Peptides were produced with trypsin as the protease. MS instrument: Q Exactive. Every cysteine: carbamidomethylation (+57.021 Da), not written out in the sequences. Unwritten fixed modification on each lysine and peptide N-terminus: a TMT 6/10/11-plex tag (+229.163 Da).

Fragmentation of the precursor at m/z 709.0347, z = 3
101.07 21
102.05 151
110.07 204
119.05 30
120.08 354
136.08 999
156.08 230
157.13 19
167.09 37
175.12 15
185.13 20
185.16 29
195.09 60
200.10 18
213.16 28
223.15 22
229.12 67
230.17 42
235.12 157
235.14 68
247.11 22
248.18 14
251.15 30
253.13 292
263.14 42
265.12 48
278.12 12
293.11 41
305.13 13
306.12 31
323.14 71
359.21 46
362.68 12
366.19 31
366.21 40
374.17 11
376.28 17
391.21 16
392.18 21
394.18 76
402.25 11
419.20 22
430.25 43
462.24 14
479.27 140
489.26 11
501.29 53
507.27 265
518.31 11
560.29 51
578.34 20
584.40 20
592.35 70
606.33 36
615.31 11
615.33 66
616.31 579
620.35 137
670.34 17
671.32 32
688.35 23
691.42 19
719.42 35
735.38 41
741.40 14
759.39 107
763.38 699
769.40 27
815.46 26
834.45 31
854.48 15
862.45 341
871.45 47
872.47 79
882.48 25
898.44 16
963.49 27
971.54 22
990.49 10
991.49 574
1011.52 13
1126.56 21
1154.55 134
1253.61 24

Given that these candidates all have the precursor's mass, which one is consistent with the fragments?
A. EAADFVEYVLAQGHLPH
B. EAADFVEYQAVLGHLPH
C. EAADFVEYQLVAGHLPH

Pick A, EAADFVEYVLAQGHLPH. For the b and y ions, the match counts are 17 for A, 13 for B and 13 for C.

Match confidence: 0.99
What each peak is: Q immonium = 101.07, E immonium = 102.05, H immonium = 110.07, F immonium = 120.08, Y immonium = 136.08, y1 = 156.08, internal LA-CO = 157.13, internal GH-CO = 167.09, internal LA = 185.13, internal VL-CO = 185.16, internal GH = 195.09, internal AQ = 200.10, internal VL = 213.16, internal HL-CO = 223.15, internal VE = 229.12, whole tag = 230.17, y2-H2O = 235.12, internal YV-CO = 235.14, internal HL = 251.15, y2 = 253.13, internal YV = 263.14, internal EY-CO = 265.12, internal EY = 293.11, internal QGH = 323.14, b1 = 359.21, y3 = 366.21, internal VEY-H2O = 374.17, internal VEY = 392.18, internal AQGH = 394.18, a2 = 402.25, b2 = 430.25, b3 = 501.29, y5 = 560.29, b4 = 616.31, y6-NH3 = 671.32, y6 = 688.35, a5 = 735.38, y7 = 759.39, b5 = 763.38, a6 = 834.45, b6 = 862.45, y8 = 872.47, a7 = 963.49, y9 = 971.54, b7 = 991.49, a8 = 1126.56, b8 = 1154.55, b9 = 1253.61